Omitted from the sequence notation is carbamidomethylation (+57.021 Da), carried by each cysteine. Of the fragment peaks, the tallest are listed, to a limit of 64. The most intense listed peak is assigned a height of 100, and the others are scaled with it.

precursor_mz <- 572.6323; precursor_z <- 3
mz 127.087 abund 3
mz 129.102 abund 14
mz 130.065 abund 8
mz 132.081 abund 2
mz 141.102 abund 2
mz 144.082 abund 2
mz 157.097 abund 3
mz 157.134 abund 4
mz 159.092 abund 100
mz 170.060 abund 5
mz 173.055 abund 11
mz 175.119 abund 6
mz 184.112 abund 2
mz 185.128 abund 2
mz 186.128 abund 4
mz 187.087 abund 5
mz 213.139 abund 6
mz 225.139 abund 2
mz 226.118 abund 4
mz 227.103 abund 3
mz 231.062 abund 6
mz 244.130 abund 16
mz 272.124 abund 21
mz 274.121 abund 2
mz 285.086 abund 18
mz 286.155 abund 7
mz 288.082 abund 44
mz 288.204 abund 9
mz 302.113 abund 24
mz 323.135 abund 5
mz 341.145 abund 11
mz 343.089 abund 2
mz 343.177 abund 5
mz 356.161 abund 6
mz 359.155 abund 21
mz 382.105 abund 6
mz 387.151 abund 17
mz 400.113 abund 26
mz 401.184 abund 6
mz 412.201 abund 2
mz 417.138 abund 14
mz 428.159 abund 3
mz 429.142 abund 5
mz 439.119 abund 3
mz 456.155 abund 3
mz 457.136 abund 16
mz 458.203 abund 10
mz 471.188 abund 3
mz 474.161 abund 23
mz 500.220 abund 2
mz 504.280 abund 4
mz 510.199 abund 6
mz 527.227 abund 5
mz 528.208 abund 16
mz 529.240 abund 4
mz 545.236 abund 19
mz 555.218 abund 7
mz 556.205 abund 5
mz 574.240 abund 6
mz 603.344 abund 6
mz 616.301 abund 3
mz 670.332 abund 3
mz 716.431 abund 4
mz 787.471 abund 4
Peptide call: KNNQANMQALVTDLR
Confidence in the match: high, 90%
Modifications: none
Chemical formula: C70H122N24O24S
Precursor mass error: -2.0 ppm
Intensity explained: 11%
Bond coverage: 8 of 14
Source protein: Propionyl CoA carboxylase beta subunit (lpg1827, Q5ZUH1)
Termini: one end was not made by the enzyme
Order not shown by the fragments: K1-N6, T12-D13
Ions assigned:
ion	m/z
y1	175.119
b2-H2O	225.139
b2-NH3	226.118
y4-NH3++	244.130
y2	288.204
b7++	401.184
y4	504.280
y5	603.344
b6	670.332
y6	716.431
y7	787.471

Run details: Species in the dataset: Legionella pneumophila subsp. pneumophila and Legionella pneumophila subsp. pneumophila str. Philadelphia 1. Recorded for this sample: strain: Philadelphia 1 (ATCC 33152); extract: StrepXT affinity purification, SDS-PAGE gel band. The protease used was trypsin. For these measurements the instrument was Orbitrap Exploris 240.